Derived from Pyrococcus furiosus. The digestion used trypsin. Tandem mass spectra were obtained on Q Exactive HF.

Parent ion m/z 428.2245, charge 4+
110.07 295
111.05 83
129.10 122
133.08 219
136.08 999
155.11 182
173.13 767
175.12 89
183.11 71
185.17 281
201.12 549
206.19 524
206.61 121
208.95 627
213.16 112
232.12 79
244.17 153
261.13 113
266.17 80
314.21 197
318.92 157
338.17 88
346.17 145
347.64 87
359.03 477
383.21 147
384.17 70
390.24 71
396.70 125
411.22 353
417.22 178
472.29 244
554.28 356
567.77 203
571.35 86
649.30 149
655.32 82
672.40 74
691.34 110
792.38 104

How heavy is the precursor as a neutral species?
1708.869 Da, which is the difference m/z − 1.00728 multiplied by 4.

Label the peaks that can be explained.
y1 +R = 175.12, y3 +QN = 417.22, y4 +H = 554.28, y5 +H = 691.34, y5++ = 346.17, y6 +T = 792.38, y6++ = 396.70, y10++ = 567.77, y11++ +Y = 649.30, b2 +TV = 201.12, b3 +I = 314.21, b2-H2O = 183.11, a2 = 173.13, int VI-CO = 185.17, int VI = 213.16, H immonium = 110.07, Y immonium = 136.08

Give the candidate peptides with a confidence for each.
TVIVYGGDITHHQNR
Reliability: 0.99